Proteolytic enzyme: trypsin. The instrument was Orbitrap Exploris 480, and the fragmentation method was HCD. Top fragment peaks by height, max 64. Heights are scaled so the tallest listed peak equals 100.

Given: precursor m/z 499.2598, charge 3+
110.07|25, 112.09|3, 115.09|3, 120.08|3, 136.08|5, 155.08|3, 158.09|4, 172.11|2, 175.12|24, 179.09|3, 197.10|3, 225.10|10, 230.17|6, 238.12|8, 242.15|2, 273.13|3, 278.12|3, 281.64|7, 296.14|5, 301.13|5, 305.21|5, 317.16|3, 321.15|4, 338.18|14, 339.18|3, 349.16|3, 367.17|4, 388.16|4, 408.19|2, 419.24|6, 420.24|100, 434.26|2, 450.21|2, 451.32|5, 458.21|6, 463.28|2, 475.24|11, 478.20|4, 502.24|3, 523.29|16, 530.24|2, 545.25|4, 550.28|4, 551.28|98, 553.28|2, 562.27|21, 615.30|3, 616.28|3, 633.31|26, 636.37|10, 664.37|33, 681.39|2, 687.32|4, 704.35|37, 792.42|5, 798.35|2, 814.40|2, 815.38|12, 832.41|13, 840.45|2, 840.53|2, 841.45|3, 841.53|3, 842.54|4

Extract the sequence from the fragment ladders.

The precursor sits at m/z 499.2598 with charge 3+, so the neutral mass is 1494.758 Da.

y series | from C-terminus | start H2O + H+ (19.018):
y1 175.12: +156.10 = R
y2 338.18: +163.06 = Y
y3 475.24: +137.06 = H
y4 562.27: +87.03 = S
y5 633.31: +71.04 = A
y6 704.35: +71.04 = A
y7 832.41: +128.06 = Q
Gap between the last y ion and the whole peptide (MH+): 663.35 = a stretch of undetermined residues

Beginning at a proton (1.007), read the b ions from the N-terminus:
b1 420.24: +419.23 = D with the terminal +304.21
b2 551.28: +131.04 = M
b3 664.37: +113.09 = L/I
b4 792.42: +128.05 = Q

The assignment is [+304.2071]-DMLQAASHYR, and calculation gives its mass as 1494.757 Da. The mass differences alone cannot distinguish L from I.

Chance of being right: 99%
Peak annotations: 110.07: immonium H, 112.09: immonium R-17, 136.08: immonium Y, 158.09: y1-17, 175.12: y1, 197.10: internal SH-28, 225.10: internal SH, 238.12: y3^2, 242.15: internal LQ, 273.13: internal HY-28, 278.12: internal ASH-18, 281.64: y4^2, 296.14: internal ASH, 301.13: internal HY, 305.21: intact tag, 317.16: y5^2, 321.15: y2-17, 338.18: y2, 367.17: internal AASH, 388.16: internal SHY, 408.19: y7-17^2, 420.24: b1, 458.21: y3-17, 475.24: y3, 523.29: a2, 545.25: y4-17, 551.28: b2, 562.27: y4, 615.30: y5-18, 616.28: y5-17, 633.31: y5, 636.37: a3, 664.37: b3, 687.32: y6-17, 704.35: y6, 792.42: b4, 814.40: y7-18, 815.38: y7-17, 832.41: y7